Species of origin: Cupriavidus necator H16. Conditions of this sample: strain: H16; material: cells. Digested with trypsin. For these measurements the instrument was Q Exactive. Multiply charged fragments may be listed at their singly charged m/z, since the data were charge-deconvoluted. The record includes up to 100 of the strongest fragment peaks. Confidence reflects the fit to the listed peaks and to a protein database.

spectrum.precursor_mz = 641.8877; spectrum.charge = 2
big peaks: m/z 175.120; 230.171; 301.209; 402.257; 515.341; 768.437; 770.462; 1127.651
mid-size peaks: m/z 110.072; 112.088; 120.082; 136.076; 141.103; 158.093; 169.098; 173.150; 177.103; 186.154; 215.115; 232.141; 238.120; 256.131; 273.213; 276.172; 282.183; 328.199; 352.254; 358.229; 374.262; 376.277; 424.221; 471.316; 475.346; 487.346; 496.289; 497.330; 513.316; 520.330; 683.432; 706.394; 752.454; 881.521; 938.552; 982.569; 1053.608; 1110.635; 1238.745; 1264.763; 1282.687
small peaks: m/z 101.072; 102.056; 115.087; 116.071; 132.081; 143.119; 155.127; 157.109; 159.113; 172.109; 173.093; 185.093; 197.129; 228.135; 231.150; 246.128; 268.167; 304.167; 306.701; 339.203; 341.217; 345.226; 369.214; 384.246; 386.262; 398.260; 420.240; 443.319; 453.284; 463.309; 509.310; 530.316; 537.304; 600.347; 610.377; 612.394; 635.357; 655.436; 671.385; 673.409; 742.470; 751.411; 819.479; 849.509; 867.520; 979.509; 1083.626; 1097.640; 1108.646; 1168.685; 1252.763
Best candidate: [+229.1629]-ATLPASPAIGR
Confidence: firm
Other contenders: n/a
Formula: C54[13C]4H100N15[15N]O16; Monoisotopic mass: 1281.7608 Da; Explained intensity: 61%; Source protein: ATP phosphoribosyltransferase regulatory subunit (hisZ, Q0K971); Organism: Cupriavidus necator; Measured neutral mass: 1281.761 Da; Residues the ladder does not order: none
Peak labels: 112.09 -> immonium R-NH3 | 141.10 -> int(PA-CO) | 157.11 -> y1-H2O | 158.09 -> y1-NH3 | 169.10 -> int(PA) | 175.12 -> y1 | 185.09 -> int(SP) | 215.12 -> y2-NH3 | 230.17 -> intact tag | 232.14 -> y2 | 238.12 -> int(PAS-H2O) | 256.13 -> int(PAS) | 273.21 -> a1 | 282.18 -> int(LPA) | 301.21 -> b1 | 328.20 -> y3-NH3 | 339.20 -> int(PAIG) | 345.23 -> y3 | 369.21 -> int(LPAS) | 374.26 -> a2 | 384.25 -> b2-H2O | 402.26 -> b2 | 424.22 -> int(PASPA) | 487.35 -> a3 | 496.29 -> y5-NH3 | 497.33 -> b3-H2O | 513.32 -> y5 | 515.34 -> b3 | 537.30 -> int(PASPAI) | 600.35 -> y6 | 612.39 -> b4 | 655.44 -> a5 | 671.39 -> y7 | 683.43 -> b5 | 742.47 -> a6 | 751.41 -> y8-NH3 | 752.45 -> b6-H2O | 768.44 -> y8 | 770.46 -> b6 | 849.51 -> b7-H2O | 867.52 -> b7 | 881.52 -> y9 | 938.55 -> b8 | 982.57 -> y10 | 1108.65 -> b10